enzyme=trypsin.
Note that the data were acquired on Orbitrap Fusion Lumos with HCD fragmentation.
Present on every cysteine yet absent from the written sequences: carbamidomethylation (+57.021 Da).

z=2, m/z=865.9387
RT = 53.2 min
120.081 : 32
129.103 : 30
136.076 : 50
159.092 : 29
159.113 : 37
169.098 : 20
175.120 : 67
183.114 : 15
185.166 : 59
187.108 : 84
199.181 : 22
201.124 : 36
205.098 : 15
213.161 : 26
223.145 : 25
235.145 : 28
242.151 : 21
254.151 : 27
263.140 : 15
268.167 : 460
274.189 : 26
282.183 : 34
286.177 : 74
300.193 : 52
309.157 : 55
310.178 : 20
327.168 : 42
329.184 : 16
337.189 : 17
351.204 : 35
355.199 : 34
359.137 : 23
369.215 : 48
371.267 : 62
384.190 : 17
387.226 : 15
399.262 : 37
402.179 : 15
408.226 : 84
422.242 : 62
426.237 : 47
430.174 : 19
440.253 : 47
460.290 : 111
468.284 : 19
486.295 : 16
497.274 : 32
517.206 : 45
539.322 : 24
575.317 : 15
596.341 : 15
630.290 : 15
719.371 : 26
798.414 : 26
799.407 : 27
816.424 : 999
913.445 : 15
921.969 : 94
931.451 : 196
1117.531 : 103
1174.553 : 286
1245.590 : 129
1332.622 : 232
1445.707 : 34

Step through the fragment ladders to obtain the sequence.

Precursor m/z 865.9387 at 2+ works out to 1729.863 Da neutral mass.

y series, read from the C-terminus, starting from water plus a proton (19.018):
y1 175.120: +156.102 = R
y2 274.189: +99.069 = V
y4 460.290: +186.101 = a gap (could be S + V, in either order)
y5 575.317: +115.027 = D
y7 719.371: +144.054 = a gap (could be G + S, in either order)
y8 816.424: +97.053 = P
y9 931.451: +115.027 = D
y10 1117.531: +186.080 = W
y11 1174.553: +57.022 = G
y12 1245.590: +71.037 = A
y13 1332.622: +87.032 = S
y14 1445.707: +113.085 = L/I
How far from the last y ion to MH+? 285.16 = a gap (could be E + R, or V + W, in either order)

b ladder as read from the N-terminus, with a proton (1.007) as the base:
b2 187.108: +186.101 = a gap (could be S + V, in either order)
b3 286.177: +99.069 = V
b4 399.262: +113.085 = L/I
b5 486.295: +87.033 = S

Putting the steps together: [186.101 Da]VLSAGWDP[144.054 Da]D[186.101 Da]VR. This is not a full sequence. Leu and Ile weigh the same, so both are written L.

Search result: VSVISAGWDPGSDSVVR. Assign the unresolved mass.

- VS: calculated 186.100, observed 186.101
- GS: calculated 144.053, observed 144.054
- SV: calculated 186.100, observed 186.101
The whole peptide comes to 1729.864 Da, against 1729.863 measured.

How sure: very strong, 99%
Fragment annotation: W immonium at 159.092; a2 at 159.113; b2-H2O at 169.098; y1 at 175.120; int. IS-H2O at 183.114; int. VI-CO at 185.166; b2 at 187.108; int. IS at 201.124; int. VI at 213.161; b3-H2O at 268.167; y2 at 274.189; int. SVI-H2O at 282.183; b3 at 286.177; int. SVI at 300.193; int. ISAG at 329.184; int. GWD at 359.137; a4 at 371.267; int. SVIS at 387.226; b4 at 399.262; int. SAGW at 402.179; int. AGWD at 430.174; y4 at 460.290; b5-H2O at 468.284; b5 at 486.295; b6-H2O at 539.322; y5 at 575.317; b7-H2O at 596.341; y7 at 719.371; y8-H2O at 798.414; y8 at 816.424; y9-H2O at 913.445; y9 at 931.451; y10 at 1117.531; y11 at 1174.553; y12 at 1245.590; y13 at 1332.622; y14 at 1445.707